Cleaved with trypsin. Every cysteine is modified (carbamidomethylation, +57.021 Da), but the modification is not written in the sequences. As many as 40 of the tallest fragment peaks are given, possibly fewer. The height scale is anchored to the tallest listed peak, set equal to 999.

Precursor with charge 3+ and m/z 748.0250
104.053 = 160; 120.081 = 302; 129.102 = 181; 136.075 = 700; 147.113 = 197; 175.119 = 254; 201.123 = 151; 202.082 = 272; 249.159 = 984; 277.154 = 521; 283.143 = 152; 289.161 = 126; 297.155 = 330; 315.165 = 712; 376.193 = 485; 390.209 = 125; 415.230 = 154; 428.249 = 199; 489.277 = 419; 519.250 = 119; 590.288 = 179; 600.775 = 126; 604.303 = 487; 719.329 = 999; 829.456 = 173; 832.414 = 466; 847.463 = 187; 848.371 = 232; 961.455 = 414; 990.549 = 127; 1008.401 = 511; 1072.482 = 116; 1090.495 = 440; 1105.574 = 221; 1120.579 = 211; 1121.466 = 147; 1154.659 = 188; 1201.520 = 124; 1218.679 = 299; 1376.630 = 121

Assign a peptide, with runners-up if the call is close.
NSIIYFGASAQEELDDISNR
Assignment confidence: 99%
Could also be: nothing close

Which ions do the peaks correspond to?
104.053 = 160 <unknown>; 120.081 = 302 <imm(F)>; 129.102 = 181 <unknown>; 136.075 = 700 <imm(Y)>; 147.113 = 197 <unknown>; 175.119 = 254 <y1>; 201.123 = 151 <internal SI>; 202.082 = 272 <b2>; 249.159 = 984 <internal IY-CO>; 277.154 = 521 <internal IY>; 283.143 = 152 <unknown>; 289.161 = 126 <y2>; 297.155 = 330 <b3-H2O>; 315.165 = 712 <b3>; 376.193 = 485 <y3>; 390.209 = 125 <unknown>; 415.230 = 154 <unknown>; 428.249 = 199 <b4>; 489.277 = 419 <y4>; 519.250 = 119 <unknown>; 590.288 = 179 <unknown>; 600.775 = 126 <y10-H2O++>; 604.303 = 487 <y5>; 719.329 = 999 <y6>; 829.456 = 173 <unknown>; 832.414 = 466 <y7>; 847.463 = 187 <unknown>; 848.371 = 232 <unknown>; 961.455 = 414 <y8>; 990.549 = 127 <unknown>; 1008.401 = 511 <unknown>; 1072.482 = 116 <y9-H2O>; 1090.495 = 440 <y9>; 1105.574 = 221 <unknown>; 1120.579 = 211 <unknown>; 1121.466 = 147 <unknown>; 1154.659 = 188 <unknown>; 1201.520 = 124 <y10-NH3>; 1218.679 = 299 <unknown>; 1376.630 = 121 <y12>

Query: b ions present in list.
b2, b3 and b4.

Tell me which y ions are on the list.
y1, y2, y3, y4, y5, y6, y7, y8, y9 and y12.

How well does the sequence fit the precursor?
The m/z calculates to 748.0256, so the error is -0.8 ppm.

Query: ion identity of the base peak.
The ion at m/z 719.329 is y6, corresponding to the last 6 residues (DDISNR), charge 1+.